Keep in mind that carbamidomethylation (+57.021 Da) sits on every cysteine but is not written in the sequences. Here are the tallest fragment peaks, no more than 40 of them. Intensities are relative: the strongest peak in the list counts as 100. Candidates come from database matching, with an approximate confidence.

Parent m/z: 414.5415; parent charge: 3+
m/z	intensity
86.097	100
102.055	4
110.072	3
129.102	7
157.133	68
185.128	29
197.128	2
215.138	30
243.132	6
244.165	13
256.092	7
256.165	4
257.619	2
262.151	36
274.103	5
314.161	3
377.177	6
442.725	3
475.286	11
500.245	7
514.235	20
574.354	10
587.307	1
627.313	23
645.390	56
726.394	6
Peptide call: LEDGTVLHDSR (prob. 0.99)
PTMs: none | Monoisotopic mass: 1240.6048 Da | Intensity explained: 57% | Order taken from the database: L1-E2, G4-T5, S10-R11
Fragment matches: 86.097 imm. L/I, 102.055 imm. E, 110.072 imm. H, 215.138 a2, 243.132 b2, 256.092 internal DGT-H2O, 257.619 y4²⁺, 262.151 y2, 274.103 internal DGT, 314.161 y5²⁺, 377.177 y3, 442.725 y8²⁺, 500.245 y9²⁺, 514.235 y4, 627.313 y5, 726.394 y6
Probably mixed in: AIAVAGTVK [z=2] - 185.128 b2, 256.165 b3, 475.286 y5, 574.354 y6, 645.390 y7

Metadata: Sampled organism(s): Pseudomonas putida KT2440. Experimental condition: strain: PaW85 (KT2440 isogenic); material: whole cells; genotype: rluA deletion; medium: M9 glucose + casamino acids; time: mid-log phase. Protein cleavage by trypsin. Instrument: LTQ Orbitrap XL.